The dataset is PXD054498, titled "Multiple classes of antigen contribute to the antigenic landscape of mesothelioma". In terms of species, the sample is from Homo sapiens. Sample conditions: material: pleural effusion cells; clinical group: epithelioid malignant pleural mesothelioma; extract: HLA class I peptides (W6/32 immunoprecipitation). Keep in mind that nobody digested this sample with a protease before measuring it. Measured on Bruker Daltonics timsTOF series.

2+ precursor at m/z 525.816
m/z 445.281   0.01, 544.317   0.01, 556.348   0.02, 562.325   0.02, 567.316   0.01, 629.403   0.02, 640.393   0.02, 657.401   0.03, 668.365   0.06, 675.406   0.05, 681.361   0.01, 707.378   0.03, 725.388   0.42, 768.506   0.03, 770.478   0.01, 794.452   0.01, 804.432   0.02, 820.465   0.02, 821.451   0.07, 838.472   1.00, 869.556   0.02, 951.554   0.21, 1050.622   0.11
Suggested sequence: VILGTRKTY - near certain
Elemental formula: C48H83N13O13; Calculated mass: 1049.6233 Da; Backbone bonds with an ion: 8 of 8; Source protein: GPI-anchor transamidase component PIGT (PIGT, Q969N2); Order taken from the database: none
Labelled peaks:
m/z 445.281   0.01 none, 544.317   0.01 none, 556.348   0.02 none, 562.325   0.02 none, 567.316   0.01 y4+, 629.403   0.02 none, 640.393   0.02 b6+, 657.401   0.03 none, 668.365   0.06 y5+, 675.406   0.05 none, 681.361   0.01 none, 707.378   0.03 y6-H2O+, 725.388   0.42 y6+, 768.506   0.03 b7+, 770.478   0.01 none, 794.452   0.01 none, 804.432   0.02 none, 820.465   0.02 y7-H2O+, 821.451   0.07 y7-NH3+, 838.472   1.00 y7+, 869.556   0.02 b8+, 951.554   0.21 y8+, 1050.622   0.11 precursor+